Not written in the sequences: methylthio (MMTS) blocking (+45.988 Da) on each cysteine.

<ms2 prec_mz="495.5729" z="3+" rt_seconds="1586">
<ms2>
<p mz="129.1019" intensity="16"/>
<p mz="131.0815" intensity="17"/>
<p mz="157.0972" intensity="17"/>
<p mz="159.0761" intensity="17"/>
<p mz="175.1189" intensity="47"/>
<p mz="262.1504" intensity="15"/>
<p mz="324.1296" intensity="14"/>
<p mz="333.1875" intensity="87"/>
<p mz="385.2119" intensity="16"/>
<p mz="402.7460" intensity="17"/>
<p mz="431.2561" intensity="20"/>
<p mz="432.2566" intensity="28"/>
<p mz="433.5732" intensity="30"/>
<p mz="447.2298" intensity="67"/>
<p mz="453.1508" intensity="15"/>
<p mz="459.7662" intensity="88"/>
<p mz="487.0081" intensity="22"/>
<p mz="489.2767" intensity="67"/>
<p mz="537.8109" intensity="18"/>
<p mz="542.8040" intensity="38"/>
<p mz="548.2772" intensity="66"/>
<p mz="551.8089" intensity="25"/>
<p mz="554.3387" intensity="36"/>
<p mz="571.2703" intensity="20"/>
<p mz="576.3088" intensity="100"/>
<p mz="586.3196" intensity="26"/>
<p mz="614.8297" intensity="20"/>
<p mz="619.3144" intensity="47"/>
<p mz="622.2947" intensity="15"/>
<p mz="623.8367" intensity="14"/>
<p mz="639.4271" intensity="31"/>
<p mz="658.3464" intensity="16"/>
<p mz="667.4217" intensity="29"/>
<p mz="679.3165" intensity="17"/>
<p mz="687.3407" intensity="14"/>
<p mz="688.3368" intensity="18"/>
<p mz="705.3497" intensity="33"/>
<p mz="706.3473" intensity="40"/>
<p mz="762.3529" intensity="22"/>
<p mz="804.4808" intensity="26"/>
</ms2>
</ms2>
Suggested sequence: LDAHANGTESGVASR (99%)
Modifications: none; Calculated mass: 1483.7015 Da; Backbone bonds with an ion: 9 of 14; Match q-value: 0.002; From protein: Phospholipase A1 (AXG93_223s1230, A0A176W5H7); Taxon: Marchantia polymorpha
Assignments:
175.12,y1
262.15,y2
333.19,y3
432.26,y4
489.28,y5
576.31,y6
705.35,y7
622.29,b6
679.32,b7
687.34,y7-H2O
762.35,b8-H2O
324.13,internal-DAH

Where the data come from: In terms of species, the sample is from Marchantia polymorpha. Protein cleavage by trypsin. Instrument: Orbitrap Exploris 480 (fragmentation by HCD).